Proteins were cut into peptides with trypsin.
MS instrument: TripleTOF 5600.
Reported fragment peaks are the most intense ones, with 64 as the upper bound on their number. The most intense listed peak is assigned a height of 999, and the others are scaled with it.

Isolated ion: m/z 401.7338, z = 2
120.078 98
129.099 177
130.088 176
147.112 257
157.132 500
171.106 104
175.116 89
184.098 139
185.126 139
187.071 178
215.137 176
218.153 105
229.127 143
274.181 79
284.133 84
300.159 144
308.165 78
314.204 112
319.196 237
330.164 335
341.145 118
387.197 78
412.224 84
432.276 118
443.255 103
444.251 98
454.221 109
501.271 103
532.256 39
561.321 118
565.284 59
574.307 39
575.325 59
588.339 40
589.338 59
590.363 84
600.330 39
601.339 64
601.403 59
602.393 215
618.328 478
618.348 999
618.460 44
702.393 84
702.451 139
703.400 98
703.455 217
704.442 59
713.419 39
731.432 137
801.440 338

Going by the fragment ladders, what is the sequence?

Precursor m/z 401.7338 at 2+ works out to 801.453 Da neutral mass.

y ions read from the C-terminal end; the starting point is water plus a proton (19.018):
y1 147.112: +128.094 = K
y2 218.153: +71.041 = A
y3 319.196: +101.043 = T
y4 432.276: +113.080 = L/I
y5 561.321: +129.045 = E
y6 618.348: +57.027 = G
y7 731.432: +113.084 = L/I
Difference between MH+ and the last y ion: 71.03 = A

The peptide matched here is ALGELTAK; its mass is calculated as 801.460 Da. The steps do not tell L from I, so the letters chosen there are not shown by the ladders.

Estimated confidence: 90%
Peak identities: 147.112 y1, 218.153 y2, 319.196 y3, 432.276 y4, 561.321 y5, 618.348 y6, 731.432 y7, 185.126 b2, 130.088 y1-NH3, 600.330 y6-H2O, 713.419 y7-H2O, 157.132 a2